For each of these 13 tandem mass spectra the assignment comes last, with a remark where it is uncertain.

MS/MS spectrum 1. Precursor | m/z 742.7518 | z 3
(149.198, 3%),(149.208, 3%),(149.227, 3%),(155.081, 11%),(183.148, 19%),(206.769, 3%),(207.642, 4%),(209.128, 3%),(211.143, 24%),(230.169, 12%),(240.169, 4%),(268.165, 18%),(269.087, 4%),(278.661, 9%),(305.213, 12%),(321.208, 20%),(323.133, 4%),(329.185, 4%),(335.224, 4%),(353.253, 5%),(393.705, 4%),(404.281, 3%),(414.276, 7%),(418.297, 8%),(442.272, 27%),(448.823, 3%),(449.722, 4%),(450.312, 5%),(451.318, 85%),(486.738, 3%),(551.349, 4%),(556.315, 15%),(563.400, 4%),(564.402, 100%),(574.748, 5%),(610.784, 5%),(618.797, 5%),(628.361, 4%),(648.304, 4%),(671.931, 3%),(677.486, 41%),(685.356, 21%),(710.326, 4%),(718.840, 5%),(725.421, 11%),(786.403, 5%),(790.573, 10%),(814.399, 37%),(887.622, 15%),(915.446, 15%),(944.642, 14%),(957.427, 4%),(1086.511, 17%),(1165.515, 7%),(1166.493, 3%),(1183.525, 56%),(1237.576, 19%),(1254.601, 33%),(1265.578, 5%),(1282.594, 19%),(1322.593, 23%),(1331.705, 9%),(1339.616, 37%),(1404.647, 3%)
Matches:
1. [TMTpro]-HNEETGD[Dehydrated]NVGPLIIK[TMTpro] [85%]
Ions assigned:
y1 +K[TMTpro]: 451.318
y2 +I: 564.402
y3 +I: 677.486
y4 +L: 790.573
y5 +P: 887.622
y6 +G: 944.642
b1 +[TMTpro]-H: 442.272
b2 +N: 556.315
b2 2+: 278.661
b3 +E: 685.356
b4 +E: 814.399
b5 +T: 915.446
b6 2+ +G: 486.738
b8 +D[Dehydrated]N: 1183.525
b9 +V: 1282.594
b10 +G: 1339.616
b11 2+ +P: 718.840
b8-H2O: 1165.515
b8-NH3: 1166.493
b9-NH3: 1265.578
b10-NH3: 1322.593
b11-NH3 2+: 710.326
a1: 414.276
a4: 786.403
a9: 1254.601
internal GP: 155.081
internal PL-CO: 183.148
internal PL: 211.143
internal GPL: 268.165
internal GD[Dehydrated]N: 269.087
whole tag: 305.213

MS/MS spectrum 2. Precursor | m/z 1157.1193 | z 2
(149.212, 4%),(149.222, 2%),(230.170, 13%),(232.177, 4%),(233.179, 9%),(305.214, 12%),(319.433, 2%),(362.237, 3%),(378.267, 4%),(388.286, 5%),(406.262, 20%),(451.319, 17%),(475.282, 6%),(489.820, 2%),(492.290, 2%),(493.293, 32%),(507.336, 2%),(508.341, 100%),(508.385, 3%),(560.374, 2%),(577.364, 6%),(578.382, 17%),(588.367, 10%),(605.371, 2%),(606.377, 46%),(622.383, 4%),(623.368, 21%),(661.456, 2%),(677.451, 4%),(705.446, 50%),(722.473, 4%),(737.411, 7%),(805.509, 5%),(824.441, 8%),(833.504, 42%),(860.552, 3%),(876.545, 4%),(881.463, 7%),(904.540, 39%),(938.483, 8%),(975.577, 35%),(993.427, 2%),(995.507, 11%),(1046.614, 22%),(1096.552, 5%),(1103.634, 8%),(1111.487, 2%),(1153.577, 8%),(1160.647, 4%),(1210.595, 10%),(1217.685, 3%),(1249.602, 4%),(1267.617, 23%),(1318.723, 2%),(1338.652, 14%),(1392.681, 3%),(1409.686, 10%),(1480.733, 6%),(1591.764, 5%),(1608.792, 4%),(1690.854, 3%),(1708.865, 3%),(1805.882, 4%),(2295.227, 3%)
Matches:
1. [TMTpro]-TSIVQAAAGGGTGGGSNN[Deamidated]GK[TMTpro] [99%]
Ions assigned:
y1 +K[TMTpro]: 451.319
y2 +G: 508.341
y3 +N[Deamidated]: 623.368
y4 +N: 737.411
y5 +S: 824.441
y6 +G: 881.463
y7 +G: 938.483
y8 +G: 995.507
y9 +T: 1096.552
y10 +G: 1153.577
y11 +G: 1210.595
y12 +G: 1267.617
y13 +A: 1338.652
y14 +A: 1409.686
y15 +A: 1480.733
y16 +Q: 1608.792
b1 +[TMTpro]-T: 406.262
b2 +S: 493.293
b3 +I: 606.377
b4 +V: 705.446
b5 +Q: 833.504
b6 +A: 904.540
b7 +A: 975.577
b8 +A: 1046.614
b9 +G: 1103.634
b10 +G: 1160.647
b11 +G: 1217.685
b12 +T: 1318.723
b17: 1690.854
b18 +N[Deamidated]: 1805.882
y12-H2O: 1249.602
y16-NH3: 1591.764
b2-H2O: 475.282
b3-H2O: 588.367
a1: 378.267
a3: 578.382
a4: 677.451
a5: 805.509
a6: 876.545
whole tag: 305.214

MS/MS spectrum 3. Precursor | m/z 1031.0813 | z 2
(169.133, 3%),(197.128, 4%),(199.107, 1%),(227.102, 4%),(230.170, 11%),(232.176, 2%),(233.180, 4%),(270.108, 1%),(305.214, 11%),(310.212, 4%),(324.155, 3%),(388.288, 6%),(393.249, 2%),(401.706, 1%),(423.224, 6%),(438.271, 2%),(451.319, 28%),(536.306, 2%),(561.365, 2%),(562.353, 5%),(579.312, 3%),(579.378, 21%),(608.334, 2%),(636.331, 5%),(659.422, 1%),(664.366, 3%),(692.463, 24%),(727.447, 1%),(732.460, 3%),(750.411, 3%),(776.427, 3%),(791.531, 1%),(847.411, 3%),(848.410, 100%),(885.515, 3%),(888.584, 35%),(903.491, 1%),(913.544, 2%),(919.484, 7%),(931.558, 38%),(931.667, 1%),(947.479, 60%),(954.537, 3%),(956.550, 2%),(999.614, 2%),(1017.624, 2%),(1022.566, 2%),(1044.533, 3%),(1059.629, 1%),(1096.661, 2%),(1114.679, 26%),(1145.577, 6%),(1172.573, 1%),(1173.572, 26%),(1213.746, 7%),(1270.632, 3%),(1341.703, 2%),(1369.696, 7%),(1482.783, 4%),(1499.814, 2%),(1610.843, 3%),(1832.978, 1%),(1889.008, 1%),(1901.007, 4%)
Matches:
1. [TMTpro]-Q[Ammonia-loss]YGPDVPEPVLQK[TMTpro] [70%]
Ions assigned:
y1 +K[TMTpro]: 451.319
y2 +Q: 579.378
y3 +L: 692.463
y4 +V: 791.531
y5 +P: 888.584
y6 +E: 1017.624
y7 +P: 1114.679
y8 +V: 1213.746
b2 +[TMTpro]-Q[Ammonia-loss]Y: 579.312
b3 +G: 636.331
b5 +PD: 848.410
b6 +V: 947.479
b7 +P: 1044.533
b8 +E: 1173.572
b9 +P: 1270.632
b10 +V: 1369.696
b11 +L: 1482.783
b12 +Q: 1610.843
y2-H2O: 561.365
y2-NH3: 562.353
y6-H2O: 999.614
y7-H2O: 1096.661
a3: 608.334
a6: 919.484
a8: 1145.577
a10: 1341.703
precursor-NH3 2+: 1022.566
internal VP-CO: 169.133
internal VP: 197.128
internal PE-CO: 199.107
internal PE: 227.102
internal GPD: 270.108
internal PVL: 310.212
internal PEP: 324.155
internal VPEP: 423.224
internal PVLQ: 438.271
internal PEPVL: 536.306
internal PEPVLQ: 664.366
whole tag: 305.214

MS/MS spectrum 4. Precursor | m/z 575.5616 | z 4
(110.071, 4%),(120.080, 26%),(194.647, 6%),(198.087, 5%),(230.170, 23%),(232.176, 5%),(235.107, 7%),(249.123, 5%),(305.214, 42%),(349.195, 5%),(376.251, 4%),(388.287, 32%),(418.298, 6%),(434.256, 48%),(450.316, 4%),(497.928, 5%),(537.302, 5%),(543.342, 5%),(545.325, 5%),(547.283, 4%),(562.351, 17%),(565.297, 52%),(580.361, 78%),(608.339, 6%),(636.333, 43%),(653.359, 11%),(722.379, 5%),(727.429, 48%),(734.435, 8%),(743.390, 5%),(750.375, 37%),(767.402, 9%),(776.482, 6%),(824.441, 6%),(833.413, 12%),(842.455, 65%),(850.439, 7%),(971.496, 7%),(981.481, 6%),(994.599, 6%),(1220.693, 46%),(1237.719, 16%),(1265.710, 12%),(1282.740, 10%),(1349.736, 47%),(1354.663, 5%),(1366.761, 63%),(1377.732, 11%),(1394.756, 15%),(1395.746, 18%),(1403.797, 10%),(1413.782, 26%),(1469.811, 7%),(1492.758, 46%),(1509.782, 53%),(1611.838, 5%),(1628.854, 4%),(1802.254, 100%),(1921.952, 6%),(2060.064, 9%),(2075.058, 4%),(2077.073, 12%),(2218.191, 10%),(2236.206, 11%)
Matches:
1. [TMTpro]-EMANMK[TMTpro]EEFEK[TMTpro] picked at isotope +1 [98%]
Ions assigned:
y2 +EK[TMTpro]: 580.361
y3 +F: 727.429
b1 +[TMTpro]-E: 434.256
b2 +M: 565.297
b3 +A: 636.333
b4 +N: 750.375
y2-H2O: 562.351
b2-H2O: 547.283
a2: 537.302
a3: 608.339
a4: 722.379
imm F: 120.080
whole tag: 305.214

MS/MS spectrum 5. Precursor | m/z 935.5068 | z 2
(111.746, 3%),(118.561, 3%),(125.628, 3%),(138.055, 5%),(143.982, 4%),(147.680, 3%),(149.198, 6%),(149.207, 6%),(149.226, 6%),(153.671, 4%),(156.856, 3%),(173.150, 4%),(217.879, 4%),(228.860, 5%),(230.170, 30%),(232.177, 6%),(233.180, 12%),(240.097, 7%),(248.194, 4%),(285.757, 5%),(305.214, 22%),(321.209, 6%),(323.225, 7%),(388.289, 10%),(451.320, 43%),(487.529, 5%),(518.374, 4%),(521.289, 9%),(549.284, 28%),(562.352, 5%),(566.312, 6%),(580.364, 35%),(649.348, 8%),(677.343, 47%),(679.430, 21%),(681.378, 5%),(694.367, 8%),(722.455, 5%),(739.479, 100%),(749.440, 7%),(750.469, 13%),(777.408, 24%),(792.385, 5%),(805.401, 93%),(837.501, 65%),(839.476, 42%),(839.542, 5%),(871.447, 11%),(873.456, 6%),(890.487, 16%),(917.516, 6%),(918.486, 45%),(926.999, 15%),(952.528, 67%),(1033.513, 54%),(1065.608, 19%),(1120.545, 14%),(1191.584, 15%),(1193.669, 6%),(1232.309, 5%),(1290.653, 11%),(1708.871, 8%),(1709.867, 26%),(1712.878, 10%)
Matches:
1. [TMTpro]-DEQQIN[Deamidated]SAVEK[TMTpro] [99%]
Ions assigned:
y1 +K[TMTpro]: 451.320
y2 +E: 580.364
y3 +V: 679.430
y4 +A: 750.469
y5 +S: 837.501
y6 +N[Deamidated]: 952.528
y7 +I: 1065.608
y8 +Q: 1193.669
b2 +[TMTpro]-DE: 549.284
b3 +Q: 677.343
b4 +Q: 805.401
b5 +I: 918.486
b6 +N[Deamidated]: 1033.513
b7 +S: 1120.545
b8 +A: 1191.584
b9 +V: 1290.653
y2-H2O: 562.352
a2: 521.289
a3: 649.348
a4: 777.408
a5: 890.487
precursor-NH3 2+: 926.999
whole tag: 305.214

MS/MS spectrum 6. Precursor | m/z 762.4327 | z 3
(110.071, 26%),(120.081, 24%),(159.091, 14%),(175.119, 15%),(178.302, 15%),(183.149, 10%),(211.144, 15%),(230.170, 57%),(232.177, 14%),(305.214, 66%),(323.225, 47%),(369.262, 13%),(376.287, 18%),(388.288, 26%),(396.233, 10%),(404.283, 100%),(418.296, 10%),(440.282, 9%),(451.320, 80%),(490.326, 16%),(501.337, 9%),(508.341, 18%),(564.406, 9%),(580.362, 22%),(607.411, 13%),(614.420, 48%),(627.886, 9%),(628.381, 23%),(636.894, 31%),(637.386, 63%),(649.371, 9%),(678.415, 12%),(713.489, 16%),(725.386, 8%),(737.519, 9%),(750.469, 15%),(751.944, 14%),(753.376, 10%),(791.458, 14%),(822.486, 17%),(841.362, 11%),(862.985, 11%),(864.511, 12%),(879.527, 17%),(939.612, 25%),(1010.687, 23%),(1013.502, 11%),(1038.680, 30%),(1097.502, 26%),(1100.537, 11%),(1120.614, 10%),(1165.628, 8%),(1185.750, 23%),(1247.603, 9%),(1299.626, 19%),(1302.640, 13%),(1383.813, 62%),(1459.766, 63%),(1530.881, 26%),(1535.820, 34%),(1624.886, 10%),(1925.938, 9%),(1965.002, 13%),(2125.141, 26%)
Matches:
1. [+304.2071]-K[+304.2071]TTVFSC[+45.9877]NLGEK[+304.2071] [90%]
Ions assigned:
y1 +K[+304.2071]: 451.320
y2 +E: 580.362
y3 +G: 637.386
y4 +L: 750.469
y5 +N: 864.511
y6 +C[+45.9877]: 1013.502
y7 +S: 1100.537
y8 +F: 1247.603
b1 +[+304.2071]-K[+304.2071]: 737.519
b1 2+: 369.262
b3 +TT: 939.612
b4 +V: 1038.680
b5 +F: 1185.750
b6 2+ +S: 636.894
b8 +C[+45.9877]N: 1535.820
b6-H2O 2+: 627.886
b6-NH3 2+: 628.381
a4: 1010.687
imm F: 120.081
whole tag: 305.214

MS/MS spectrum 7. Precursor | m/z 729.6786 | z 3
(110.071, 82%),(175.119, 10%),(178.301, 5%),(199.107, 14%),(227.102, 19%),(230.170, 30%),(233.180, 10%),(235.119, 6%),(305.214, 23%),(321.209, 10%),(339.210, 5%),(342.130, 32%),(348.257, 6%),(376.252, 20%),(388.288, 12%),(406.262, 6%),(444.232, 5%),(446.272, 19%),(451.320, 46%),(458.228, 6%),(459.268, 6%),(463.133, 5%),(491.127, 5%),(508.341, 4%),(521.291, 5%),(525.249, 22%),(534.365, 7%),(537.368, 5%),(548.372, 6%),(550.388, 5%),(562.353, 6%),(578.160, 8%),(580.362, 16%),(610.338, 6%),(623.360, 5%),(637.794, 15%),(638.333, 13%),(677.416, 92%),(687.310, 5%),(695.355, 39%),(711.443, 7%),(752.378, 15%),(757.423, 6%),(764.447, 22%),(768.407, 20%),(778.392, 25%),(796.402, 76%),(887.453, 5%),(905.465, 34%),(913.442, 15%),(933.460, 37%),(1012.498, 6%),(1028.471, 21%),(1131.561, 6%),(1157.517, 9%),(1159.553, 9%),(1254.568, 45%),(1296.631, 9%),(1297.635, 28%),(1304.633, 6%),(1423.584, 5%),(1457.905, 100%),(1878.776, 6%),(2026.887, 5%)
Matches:
1. [+304.2071]-AC[+45.9877]LGTHPEDC[+45.9877]SPEK[+304.2071] [90%]
Ions assigned:
y1 +K[+304.2071]: 451.320
y2 +E: 580.362
y3 +P: 677.416
y3 2+: 339.210
y4 +S: 764.447
y5 +C[+45.9877]: 913.442
y6 +D: 1028.471
y7 +E: 1157.517
y8 +P: 1254.568
b1 +[+304.2071]-A: 376.252
b2 +C[+45.9877]: 525.249
b3 +L: 638.333
b4 +G: 695.355
b5 +T: 796.402
b6 +H: 933.460
b8 +PE: 1159.553
b9 2+ +D: 637.794
b10 +C[+45.9877]: 1423.584
y2-H2O: 562.353
y9-H2O 2+: 687.310
b5-H2O: 778.392
b6-H2O 2+: 458.228
b7-H2O: 1012.498
a1: 348.257
a3: 610.338
a5: 768.407
a6: 905.465
a8: 1131.561
internal PE-CO: 199.107
internal PE: 227.102
internal HP: 235.119
internal PED: 342.130
internal C[+45.9877]SPE: 463.133
internal PEDC[+45.9877]: 491.127
internal PEDC[+45.9877]S: 578.160
imm H: 110.071
whole tag: 305.214

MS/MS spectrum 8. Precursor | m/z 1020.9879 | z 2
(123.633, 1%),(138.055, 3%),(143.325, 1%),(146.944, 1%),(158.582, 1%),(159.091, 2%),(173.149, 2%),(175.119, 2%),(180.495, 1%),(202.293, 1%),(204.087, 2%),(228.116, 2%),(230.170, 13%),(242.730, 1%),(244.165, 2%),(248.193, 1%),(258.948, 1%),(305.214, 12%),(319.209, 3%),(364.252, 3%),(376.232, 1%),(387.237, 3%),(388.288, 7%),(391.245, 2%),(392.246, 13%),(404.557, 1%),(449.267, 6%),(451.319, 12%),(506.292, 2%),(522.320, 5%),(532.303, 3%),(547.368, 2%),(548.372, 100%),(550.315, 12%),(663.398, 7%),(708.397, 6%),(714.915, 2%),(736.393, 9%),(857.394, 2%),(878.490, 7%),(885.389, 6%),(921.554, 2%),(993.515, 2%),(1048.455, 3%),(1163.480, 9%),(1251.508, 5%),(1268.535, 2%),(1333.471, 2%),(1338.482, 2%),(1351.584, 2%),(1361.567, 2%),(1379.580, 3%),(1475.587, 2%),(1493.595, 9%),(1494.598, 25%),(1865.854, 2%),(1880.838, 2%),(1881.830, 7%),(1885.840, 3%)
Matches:
1. [+304.2071]-SGTWC[+45.9877]YDSQDPK[+304.2071] [90%]
Ions assigned:
y1 +K[+304.2071]: 451.319
y2 +P: 548.372
y3 +D: 663.398
y5 +SQ: 878.490
y6 +D: 993.515
b1 +[+304.2071]-S: 392.246
b2 +G: 449.267
b3 +T: 550.315
b4 +W: 736.393
b5 +C[+45.9877]: 885.389
b6 +Y: 1048.455
b7 +D: 1163.480
b10 +SQD: 1493.595
b3-H2O: 532.303
b10-H2O: 1475.587
a1: 364.252
a3: 522.320
a4: 708.397
a5: 857.394
imm W: 159.091
whole tag: 305.214

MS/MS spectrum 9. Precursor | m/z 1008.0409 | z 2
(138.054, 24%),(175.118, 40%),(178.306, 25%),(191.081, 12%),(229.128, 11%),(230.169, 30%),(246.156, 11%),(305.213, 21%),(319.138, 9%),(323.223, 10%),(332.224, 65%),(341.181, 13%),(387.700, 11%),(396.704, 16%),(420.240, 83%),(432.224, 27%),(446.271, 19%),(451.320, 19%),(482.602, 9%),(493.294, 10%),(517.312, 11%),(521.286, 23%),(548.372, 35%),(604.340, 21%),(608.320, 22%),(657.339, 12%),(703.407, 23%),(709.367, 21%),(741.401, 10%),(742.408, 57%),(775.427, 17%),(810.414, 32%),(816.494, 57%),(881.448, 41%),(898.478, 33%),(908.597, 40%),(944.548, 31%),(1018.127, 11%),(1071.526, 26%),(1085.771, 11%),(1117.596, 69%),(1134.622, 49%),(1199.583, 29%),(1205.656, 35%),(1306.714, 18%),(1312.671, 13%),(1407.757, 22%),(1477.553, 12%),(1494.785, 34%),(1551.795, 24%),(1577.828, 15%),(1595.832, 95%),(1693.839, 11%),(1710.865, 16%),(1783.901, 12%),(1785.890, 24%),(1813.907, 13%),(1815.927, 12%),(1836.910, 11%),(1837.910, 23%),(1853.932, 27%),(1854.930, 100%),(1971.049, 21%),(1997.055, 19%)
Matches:
1. [TMTpro]-DTSTTAW[Trp->Kynurenin]QIVSATVAR [90%]
Ions assigned:
y1 +R: 175.118
y2 +A: 246.156
y4 +TV: 446.271
y5 +A: 517.312
y6 +S: 604.340
y7 +V: 703.407
y8 +I: 816.494
y9 +Q: 944.548
y10 +W[Trp->Kynurenin]: 1134.622
y11 +A: 1205.656
y12 +T: 1306.714
y13 +T: 1407.757
y14 +S: 1494.785
y15 +T: 1595.832
b1 +[TMTpro]-D: 420.240
b2 +T: 521.286
b3 +S: 608.320
b4 +T: 709.367
b5 +T: 810.414
b6 +A: 881.448
b7 +W[Trp->Kynurenin]: 1071.526
b8 +Q: 1199.583
b9 +I: 1312.671
y2-NH3: 229.128
y10-NH3: 1117.596
y15-H2O: 1577.828
b12-H2O: 1551.795
a2: 493.294
internal W[Trp->Kynurenin]Q: 319.138
internal W[Trp->Kynurenin]QI: 432.224
whole tag: 305.213

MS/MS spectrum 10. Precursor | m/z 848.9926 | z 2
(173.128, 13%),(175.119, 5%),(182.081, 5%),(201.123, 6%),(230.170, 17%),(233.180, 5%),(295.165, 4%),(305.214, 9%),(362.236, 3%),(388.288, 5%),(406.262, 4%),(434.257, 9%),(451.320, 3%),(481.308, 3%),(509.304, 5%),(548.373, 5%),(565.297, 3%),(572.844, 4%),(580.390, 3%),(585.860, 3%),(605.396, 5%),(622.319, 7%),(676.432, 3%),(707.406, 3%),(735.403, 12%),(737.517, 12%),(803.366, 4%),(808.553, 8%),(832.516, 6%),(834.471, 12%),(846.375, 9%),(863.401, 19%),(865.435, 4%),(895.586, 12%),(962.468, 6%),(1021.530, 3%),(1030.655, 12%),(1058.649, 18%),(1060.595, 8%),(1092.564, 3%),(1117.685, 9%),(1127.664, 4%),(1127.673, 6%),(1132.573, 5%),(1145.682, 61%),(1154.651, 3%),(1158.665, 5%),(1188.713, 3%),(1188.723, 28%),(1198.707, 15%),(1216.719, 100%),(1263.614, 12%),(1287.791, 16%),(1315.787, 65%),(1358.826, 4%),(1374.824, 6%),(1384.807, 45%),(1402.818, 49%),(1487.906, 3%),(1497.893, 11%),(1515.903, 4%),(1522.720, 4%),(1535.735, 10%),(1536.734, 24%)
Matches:
1. [TMTpro]-K[TMTpro]ASYSAVSLY [99%]
Ions assigned:
y1 +Y: 182.081
y2 +L: 295.165
b1 +[TMTpro]-K[TMTpro]: 737.517
b2 +A: 808.553
b3 +S: 895.586
b4 +Y: 1058.649
b5 +S: 1145.682
b6 +A: 1216.719
b7 +V: 1315.787
b8 +S: 1402.818
b9 +L: 1515.903
b5-H2O: 1127.673
b6-H2O: 1198.707
b8-H2O: 1384.807
b9-H2O: 1497.893
a4: 1030.655
a5: 1117.685
a6: 1188.723
a7: 1287.791
a8: 1374.824
a9: 1487.906
internal SL-CO: 173.128
internal SL: 201.123
whole tag: 305.214

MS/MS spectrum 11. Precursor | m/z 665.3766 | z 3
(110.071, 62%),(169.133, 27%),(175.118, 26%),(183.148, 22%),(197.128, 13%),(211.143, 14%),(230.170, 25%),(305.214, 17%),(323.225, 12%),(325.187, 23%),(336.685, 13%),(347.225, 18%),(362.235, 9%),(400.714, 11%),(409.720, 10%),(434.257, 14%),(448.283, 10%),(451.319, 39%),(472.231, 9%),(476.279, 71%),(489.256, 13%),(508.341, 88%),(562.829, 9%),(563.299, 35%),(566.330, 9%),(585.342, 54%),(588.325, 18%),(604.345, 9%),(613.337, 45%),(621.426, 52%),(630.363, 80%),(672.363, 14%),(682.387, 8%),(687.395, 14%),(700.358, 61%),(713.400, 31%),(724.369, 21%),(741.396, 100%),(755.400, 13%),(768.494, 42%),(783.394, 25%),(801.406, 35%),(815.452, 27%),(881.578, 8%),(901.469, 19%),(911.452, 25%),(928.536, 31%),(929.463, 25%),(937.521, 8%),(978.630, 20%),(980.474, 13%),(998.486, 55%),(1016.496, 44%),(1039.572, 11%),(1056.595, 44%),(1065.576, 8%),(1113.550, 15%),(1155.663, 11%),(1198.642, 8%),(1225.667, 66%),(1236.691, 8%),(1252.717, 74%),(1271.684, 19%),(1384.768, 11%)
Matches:
1. [TMTpro]-GNHQPVQLQVVWQR picked at isotope +1 [99%]
Ions assigned:
y1 +R: 175.118
y3 +WQ: 489.256
y4 +V: 588.325
y5 +V: 687.395
y6 +Q: 815.452
y7 +L: 928.536
y8 +Q: 1056.595
y9 +V: 1155.663
y10 +P: 1252.717
b1 +[TMTpro]-G: 362.235
b2 +N: 476.279
b3 +H: 613.337
b4 +Q: 741.396
b6 +PV: 937.521
b7 +Q: 1065.576
y3-NH3: 472.231
y8-NH3: 1039.572
b4-NH3: 724.369
a2: 448.283
a3: 585.342
a4: 713.400
internal QPV: 325.187
internal PVQLQ: 566.330
imm H: 110.071
whole tag: 305.214

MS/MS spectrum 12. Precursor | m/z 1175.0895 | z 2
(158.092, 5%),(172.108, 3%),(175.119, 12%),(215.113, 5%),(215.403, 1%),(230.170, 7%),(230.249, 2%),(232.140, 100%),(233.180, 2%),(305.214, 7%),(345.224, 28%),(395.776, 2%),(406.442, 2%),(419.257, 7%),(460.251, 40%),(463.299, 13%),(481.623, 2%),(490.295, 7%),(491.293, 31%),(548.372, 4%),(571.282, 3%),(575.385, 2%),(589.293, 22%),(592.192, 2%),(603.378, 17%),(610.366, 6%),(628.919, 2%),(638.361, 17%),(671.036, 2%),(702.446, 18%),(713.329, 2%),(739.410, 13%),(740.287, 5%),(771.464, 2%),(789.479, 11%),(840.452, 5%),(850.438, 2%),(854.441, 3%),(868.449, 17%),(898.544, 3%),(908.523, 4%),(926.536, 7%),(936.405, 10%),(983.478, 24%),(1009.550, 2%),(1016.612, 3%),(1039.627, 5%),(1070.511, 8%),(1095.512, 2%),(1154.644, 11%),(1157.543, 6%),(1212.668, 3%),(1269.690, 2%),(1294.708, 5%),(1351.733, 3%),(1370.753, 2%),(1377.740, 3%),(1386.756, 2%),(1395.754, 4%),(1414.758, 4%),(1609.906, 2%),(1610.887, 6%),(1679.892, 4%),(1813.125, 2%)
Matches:
1. [+304.2071]-NALVSHLDGTTPVC[+45.9877]EDIGR picked at isotope +2 [90%]
Ions assigned:
y1 +R: 175.119
y2 +G: 232.140
y3 +I: 345.224
y4 +D: 460.251
y5 +E: 589.293
b1 +[+304.2071]-N: 419.257
b2 +A: 490.295
b3 +L: 603.378
b4 +V: 702.446
b5 +S: 789.479
b6 +H: 926.536
b7 +L: 1039.627
b8 +D: 1154.644
y1-NH3: 158.092
y2-NH3: 215.113
y5-H2O: 571.282
b5-H2O: 771.464
b6-H2O: 908.523
b10-H2O: 1294.708
b11-H2O: 1395.754
a3: 575.385
a6: 898.544
whole tag: 305.214

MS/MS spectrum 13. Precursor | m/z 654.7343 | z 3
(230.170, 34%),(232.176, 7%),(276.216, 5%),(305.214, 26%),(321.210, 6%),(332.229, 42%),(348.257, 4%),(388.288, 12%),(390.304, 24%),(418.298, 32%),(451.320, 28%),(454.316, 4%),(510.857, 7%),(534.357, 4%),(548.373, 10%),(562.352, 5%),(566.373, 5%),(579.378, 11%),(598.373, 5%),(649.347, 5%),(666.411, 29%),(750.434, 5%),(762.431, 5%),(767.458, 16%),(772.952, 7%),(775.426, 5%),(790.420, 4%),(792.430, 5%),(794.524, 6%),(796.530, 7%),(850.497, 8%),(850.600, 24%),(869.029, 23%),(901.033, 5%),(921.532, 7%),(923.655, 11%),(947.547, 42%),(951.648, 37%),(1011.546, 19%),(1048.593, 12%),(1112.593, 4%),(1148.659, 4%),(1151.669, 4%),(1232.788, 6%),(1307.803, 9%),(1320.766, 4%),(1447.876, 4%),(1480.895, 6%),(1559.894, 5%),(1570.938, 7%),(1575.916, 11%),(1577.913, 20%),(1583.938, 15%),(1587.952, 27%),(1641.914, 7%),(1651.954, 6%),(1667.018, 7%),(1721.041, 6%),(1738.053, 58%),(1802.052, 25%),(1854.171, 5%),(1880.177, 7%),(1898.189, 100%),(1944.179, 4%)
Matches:
1. [TMTpro]-IK[TMTpro]TPM[Oxidation]TSQK[TMTpro] [75%]
2. [TMTpro]-IK[TMTpro]TP[Oxidation]MTSQK[TMTpro] [20%]
Too few site-determining ions to place the modification firmly.
Ions assigned (top candidate):
y1 +K[TMTpro]: 451.320
y2 +Q: 579.378
y3 +S: 666.411
y4 +T: 767.458
y6 +PM[Oxidation]: 1011.546
y7 +T: 1112.593
y8 2+ +K[TMTpro]: 772.952
b1 +[TMTpro]-I: 418.298
b2 +K[TMTpro]: 850.600
b3 +T: 951.648
b5 2+ +PM[Oxidation]: 598.373
y2-NH3: 562.352
y4-NH3: 750.434
y5-CH4SO: 850.497
y6-CH4SO: 947.547
y7-CH4SO: 1048.593
y8-CH4SO: 1480.895
b6-CH4SO: 1232.788
b8-CH4SO: 1447.876
a1: 390.304
a3: 923.655
whole tag: 305.214

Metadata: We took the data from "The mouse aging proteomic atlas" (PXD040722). Species sampled: Mus musculus. Protease used: trypsin. Analysis was carried out on Orbitrap Fusion Lumos.